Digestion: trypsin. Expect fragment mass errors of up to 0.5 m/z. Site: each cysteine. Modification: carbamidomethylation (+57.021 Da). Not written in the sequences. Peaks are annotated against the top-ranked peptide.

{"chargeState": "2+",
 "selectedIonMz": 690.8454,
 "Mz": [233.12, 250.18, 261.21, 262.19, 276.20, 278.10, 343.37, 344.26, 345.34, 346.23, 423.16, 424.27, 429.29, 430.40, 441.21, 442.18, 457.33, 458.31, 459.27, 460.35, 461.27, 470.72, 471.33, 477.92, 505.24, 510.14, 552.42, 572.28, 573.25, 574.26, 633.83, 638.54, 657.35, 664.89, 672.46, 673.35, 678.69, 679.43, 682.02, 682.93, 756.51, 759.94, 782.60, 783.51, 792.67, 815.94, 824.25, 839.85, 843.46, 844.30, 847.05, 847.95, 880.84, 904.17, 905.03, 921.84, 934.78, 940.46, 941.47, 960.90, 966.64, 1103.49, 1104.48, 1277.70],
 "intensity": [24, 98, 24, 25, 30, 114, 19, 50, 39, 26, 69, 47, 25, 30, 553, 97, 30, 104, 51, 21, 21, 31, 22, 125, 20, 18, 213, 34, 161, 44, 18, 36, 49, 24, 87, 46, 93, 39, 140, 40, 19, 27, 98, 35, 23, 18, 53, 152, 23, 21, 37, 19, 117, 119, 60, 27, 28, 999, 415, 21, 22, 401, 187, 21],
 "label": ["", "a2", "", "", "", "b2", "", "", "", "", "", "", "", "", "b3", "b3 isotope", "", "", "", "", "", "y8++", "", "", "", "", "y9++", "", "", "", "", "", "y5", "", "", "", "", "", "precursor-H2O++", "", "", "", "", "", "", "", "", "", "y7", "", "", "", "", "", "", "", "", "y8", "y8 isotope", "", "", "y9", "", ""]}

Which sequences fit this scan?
{"NYYPSVFSYIK": 0.99}

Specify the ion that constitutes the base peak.
m/z 940.46 is due to y8, that is, the last 8 residues (PSVFSYIK), charge 1+.

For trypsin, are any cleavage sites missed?
No site was missed.

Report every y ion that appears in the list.
y5, y7, y8 and y9.

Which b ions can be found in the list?
b2 and b3.